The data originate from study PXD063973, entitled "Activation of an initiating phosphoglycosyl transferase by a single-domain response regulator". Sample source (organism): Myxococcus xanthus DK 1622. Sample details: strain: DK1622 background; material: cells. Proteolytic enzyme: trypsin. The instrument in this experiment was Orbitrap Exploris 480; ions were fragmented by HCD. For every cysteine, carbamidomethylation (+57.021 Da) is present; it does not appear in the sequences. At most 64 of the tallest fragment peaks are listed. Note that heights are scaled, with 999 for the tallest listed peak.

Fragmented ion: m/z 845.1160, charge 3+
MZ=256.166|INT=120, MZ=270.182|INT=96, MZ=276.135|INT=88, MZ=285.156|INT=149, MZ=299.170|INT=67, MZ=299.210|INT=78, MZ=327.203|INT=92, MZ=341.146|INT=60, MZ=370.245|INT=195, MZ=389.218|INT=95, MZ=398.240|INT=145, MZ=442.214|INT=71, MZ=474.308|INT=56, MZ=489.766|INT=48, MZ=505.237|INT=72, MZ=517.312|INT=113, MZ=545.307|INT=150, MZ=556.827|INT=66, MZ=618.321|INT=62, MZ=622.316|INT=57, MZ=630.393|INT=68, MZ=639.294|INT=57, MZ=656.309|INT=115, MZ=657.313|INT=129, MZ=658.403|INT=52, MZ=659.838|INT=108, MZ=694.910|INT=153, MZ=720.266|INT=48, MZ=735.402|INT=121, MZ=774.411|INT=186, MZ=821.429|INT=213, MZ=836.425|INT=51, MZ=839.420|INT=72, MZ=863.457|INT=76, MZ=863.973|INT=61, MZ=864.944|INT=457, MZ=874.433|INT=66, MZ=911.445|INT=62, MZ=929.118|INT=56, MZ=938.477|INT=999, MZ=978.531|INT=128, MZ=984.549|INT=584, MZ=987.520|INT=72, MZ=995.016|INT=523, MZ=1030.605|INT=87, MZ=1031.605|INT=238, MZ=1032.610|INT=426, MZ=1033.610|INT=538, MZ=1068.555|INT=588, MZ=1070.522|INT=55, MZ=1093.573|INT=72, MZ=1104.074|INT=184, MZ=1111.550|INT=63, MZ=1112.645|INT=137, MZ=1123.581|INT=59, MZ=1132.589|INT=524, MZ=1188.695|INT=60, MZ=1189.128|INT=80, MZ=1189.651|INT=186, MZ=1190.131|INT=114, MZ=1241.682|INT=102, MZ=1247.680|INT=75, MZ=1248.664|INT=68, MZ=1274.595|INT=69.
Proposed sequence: GVLGAFLFSGDEVEKPIGVLSGGER
Conf.: 0.99
Elemental formula: C114H181N29O36
Calculated monoisotopic mass: 2532.3224 Da
Precursor error: +1.5 ppm
Backbone bonds with an ion: 15 of 24
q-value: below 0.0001
Species: Myxococcus xanthus
Measured neutral mass: 2532.326 Da
Stretches of unproven order: G1-V2, G10-D11, E12-V13, P16-I17, G18-V19, S21-R25
Assignments: y5 (505.237) | y6 (618.321) | y8 (774.411) | y10 (984.549) | y11 (1112.645) | y11^2 (556.827) | y12 (1241.682) | y14^2 (735.402) | y16^2 (821.429) | y17^2 (864.944) | y18^2 (938.477) | y19^2 (995.016) | y20^2 (1068.555) | y21^2 (1104.074) | y22^2 (1132.589) | y23^2 (1189.128) | b3 (270.182) | b4 (327.203) | b5 (398.240) | b6 (545.307) | y22-18^2 (1123.581) | a4 (299.210) | a5 (370.245) | a6 (517.312) | internal-GAF (276.135) | internal-LGAF (389.218)